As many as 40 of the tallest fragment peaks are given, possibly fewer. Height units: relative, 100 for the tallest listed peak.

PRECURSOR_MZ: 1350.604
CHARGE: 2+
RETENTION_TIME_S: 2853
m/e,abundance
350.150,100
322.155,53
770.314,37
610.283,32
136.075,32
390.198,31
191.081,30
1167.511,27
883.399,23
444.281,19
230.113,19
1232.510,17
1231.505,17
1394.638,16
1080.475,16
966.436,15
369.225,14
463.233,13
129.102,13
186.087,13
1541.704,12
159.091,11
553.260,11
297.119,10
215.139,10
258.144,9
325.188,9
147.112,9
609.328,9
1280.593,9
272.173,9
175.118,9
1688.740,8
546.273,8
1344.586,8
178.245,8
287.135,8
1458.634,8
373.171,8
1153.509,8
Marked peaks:
  147.112 y1 +K
  390.198 y3 +NE
  553.260 y4 +Y
  610.283 y5 +G
  770.314 y6 +C(cam)
  883.399 y7 +L
  1231.505 y10 +SNM(ox)
  1344.586 y11 +L
  1458.634 y12 +N
  350.150 b2 +YW
  463.233 b3 +I
  129.102 y1-H2O
  258.144 y2-H2O
  373.171 y3-NH3
  966.436 y8-CH4SO
  1080.475 y9-CH4SO
  1280.593 y11-CH4SO
  1394.638 y12-CH4SO
  1541.704 y13-CH4SO
  1688.740 y14-CH4SO
  1167.511 y20-NH3^2+
  546.273 b4-H2O
  322.155 a2
  186.087 int. QG
  215.139 int. IT
  230.113 int. TQ
  287.135 int. TQG
  136.075 imm(Y)
  159.091 imm(W)
  1232.510 y10 13C
Proposed peptides:
* YWITQGQAM(ox)FNLSNM(ox)LC(cam)GYNEK: 0.99
Modified residues: oxidation on M9, oxidation on M15 and carbamidomethylation on C17; Theoretical neutral mass: 2699.1818 Da; Explained intensity: 83%; Backbone bonds with an ion: 11 of 21; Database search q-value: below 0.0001; Species: Prevotella intermedia; Measured neutral mass: 2699.193 Da; Order not shown by the fragments: Y1-W2, T4-F10, S13-M15, N20-E21

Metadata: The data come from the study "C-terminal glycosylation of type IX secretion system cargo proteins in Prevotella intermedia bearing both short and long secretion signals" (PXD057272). The sample under study is from Prevotella intermedia ATCC 25611 = DSM 20706. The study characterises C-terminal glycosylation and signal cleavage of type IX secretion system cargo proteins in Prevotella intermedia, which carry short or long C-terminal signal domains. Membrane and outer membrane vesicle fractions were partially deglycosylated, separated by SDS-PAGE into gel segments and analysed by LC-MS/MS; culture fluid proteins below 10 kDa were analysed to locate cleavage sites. Experimental condition: strain: ATCC 25611; medium: brain-heart infusion and tryptic soy broth with hemin, vitamin K and cysteine; time: 24 h growth. The digesting enzyme was trypsin. The instrument used was Orbitrap Fusion Lumos.